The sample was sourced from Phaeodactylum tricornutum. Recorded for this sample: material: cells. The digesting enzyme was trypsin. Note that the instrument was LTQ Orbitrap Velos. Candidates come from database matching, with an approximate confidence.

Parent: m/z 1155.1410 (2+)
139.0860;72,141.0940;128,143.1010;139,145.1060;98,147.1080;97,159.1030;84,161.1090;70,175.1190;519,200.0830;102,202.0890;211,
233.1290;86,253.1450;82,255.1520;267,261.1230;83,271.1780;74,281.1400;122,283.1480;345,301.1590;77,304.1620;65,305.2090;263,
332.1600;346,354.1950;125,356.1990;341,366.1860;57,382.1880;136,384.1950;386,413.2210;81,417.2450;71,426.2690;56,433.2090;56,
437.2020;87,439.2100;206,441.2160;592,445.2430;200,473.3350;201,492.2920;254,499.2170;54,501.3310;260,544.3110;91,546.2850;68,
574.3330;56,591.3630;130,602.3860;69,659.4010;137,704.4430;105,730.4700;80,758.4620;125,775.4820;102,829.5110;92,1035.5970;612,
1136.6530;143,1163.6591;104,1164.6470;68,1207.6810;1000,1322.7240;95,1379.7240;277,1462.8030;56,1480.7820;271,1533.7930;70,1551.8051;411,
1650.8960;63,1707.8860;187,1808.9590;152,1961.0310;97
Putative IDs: {"[iTRAQ8plex]-PVTGVATGDATPYALVGFLR": 0.99}
PTMs: an iTRAQ 8-plex tag on the N-terminus
Molecular formula: C99[13C]7H169N26[15N]O30
Monoisotopic mass: 2308.2734 Da
Intensity explained: 56%
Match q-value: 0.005
Source protein: 40S ribosomal protein S21 (PTTT1_LOCUS33654, A0A8J9SAC0)
Taxon: Phaeodactylum tricornutum
Peptide ends: one end was not made by the enzyme
Order not shown by the fragments: P1-V2, P12-Y13, G17-L19
What each peak is:
139.0860;72 unknown,141.0940;128 unknown,143.1010;139 unknown,145.1060;98 unknown,147.1080;97 unknown,159.1030;84 unknown,161.1090;70 unknown,175.1190;519 y1,200.0830;102 unknown,202.0890;211 unknown,
233.1290;86 internal PY-28,253.1450;82 unknown,255.1520;267 unknown,261.1230;83 internal PY,271.1780;74 y2-17,281.1400;122 unknown,283.1480;345 unknown,301.1590;77 unknown,304.1620;65 unknown,305.2090;263 unknown,
332.1600;346 internal PYA,354.1950;125 unknown,356.1990;341 unknown,366.1860;57 unknown,382.1880;136 unknown,384.1950;386 unknown,413.2210;81 unknown,417.2450;71 unknown,426.2690;56 unknown,433.2090;56 internal ATPY,
437.2020;87 unknown,439.2100;206 unknown,441.2160;592 unknown,445.2430;200 internal PYAL,473.3350;201 a2,492.2920;254 y4,499.2170;54 unknown,501.3310;260 b2,544.3110;91 internal PYALV,546.2850;68 unknown,
574.3330;56 y5-17,591.3630;130 y5,602.3860;69 b3,659.4010;137 b4,704.4430;105 y6,730.4700;80 unknown,758.4620;125 b5,775.4820;102 y7,829.5110;92 b6,1035.5970;612 y9,
1136.6530;143 y10,1163.6591;104 unknown,1164.6470;68 unknown,1207.6810;1000 y11,1322.7240;95 y12,1379.7240;277 y13,1462.8030;56 unknown,1480.7820;271 y14,1533.7930;70 y15-18,1551.8051;411 y15,
1650.8960;63 y16,1707.8860;187 y17,1808.9590;152 y18,1961.0310;97 unknown